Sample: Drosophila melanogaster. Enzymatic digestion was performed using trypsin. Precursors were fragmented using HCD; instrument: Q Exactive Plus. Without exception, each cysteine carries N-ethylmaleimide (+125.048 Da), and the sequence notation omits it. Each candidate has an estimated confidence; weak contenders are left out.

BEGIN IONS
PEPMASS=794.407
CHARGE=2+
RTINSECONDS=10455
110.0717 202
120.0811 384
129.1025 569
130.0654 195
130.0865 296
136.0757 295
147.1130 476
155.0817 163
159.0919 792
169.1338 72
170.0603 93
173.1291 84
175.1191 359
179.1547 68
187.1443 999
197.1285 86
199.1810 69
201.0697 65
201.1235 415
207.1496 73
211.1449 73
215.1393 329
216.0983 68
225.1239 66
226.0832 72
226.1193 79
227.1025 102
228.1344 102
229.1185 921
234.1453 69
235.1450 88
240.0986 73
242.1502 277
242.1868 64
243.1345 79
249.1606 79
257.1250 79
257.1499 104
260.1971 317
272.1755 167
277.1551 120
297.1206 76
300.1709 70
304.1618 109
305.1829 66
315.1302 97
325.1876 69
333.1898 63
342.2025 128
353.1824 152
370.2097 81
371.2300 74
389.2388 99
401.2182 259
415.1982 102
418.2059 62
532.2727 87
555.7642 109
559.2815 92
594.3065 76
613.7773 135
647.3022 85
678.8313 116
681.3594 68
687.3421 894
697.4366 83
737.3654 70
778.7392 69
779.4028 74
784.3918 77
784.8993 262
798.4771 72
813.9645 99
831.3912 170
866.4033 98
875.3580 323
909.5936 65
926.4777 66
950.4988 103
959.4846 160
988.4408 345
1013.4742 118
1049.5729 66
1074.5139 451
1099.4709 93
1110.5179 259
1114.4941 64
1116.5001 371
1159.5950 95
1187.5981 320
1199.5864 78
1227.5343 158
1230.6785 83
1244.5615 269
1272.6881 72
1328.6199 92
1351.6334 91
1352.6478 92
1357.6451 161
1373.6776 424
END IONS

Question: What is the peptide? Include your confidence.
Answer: TIWLDKCVDELK
Est. probability: 99%

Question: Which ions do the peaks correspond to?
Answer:
147.1130 y1
260.1971 y2
389.2388 y3
831.3912 y6
959.4846 y7
1074.5139 y8
1187.5981 y9
594.3065 y9^2
1373.6776 y10
687.3421 y10^2
215.1393 b2
401.2182 b3
1199.5864 b9
1328.6199 b10
129.1025 y1-H2O
130.0865 y1-NH3
242.1868 y2-H2O
371.2300 y3-H2O
678.8313 y10-NH3^2
197.1285 b2-H2O
370.2097 b6-H2O^2
187.1443 a2
415.1982 int. WLD
159.0919 imm(W)

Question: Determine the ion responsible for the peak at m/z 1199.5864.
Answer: The peak at m/z 1199.5864 is the ion b9, which here means the first 9 residues (TIWLDKCVD), charge 1+.

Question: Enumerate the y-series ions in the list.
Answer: y1, y2, y3, y6, y7, y8, y9 and y10.

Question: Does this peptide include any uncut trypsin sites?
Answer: Missed after K6; count 1.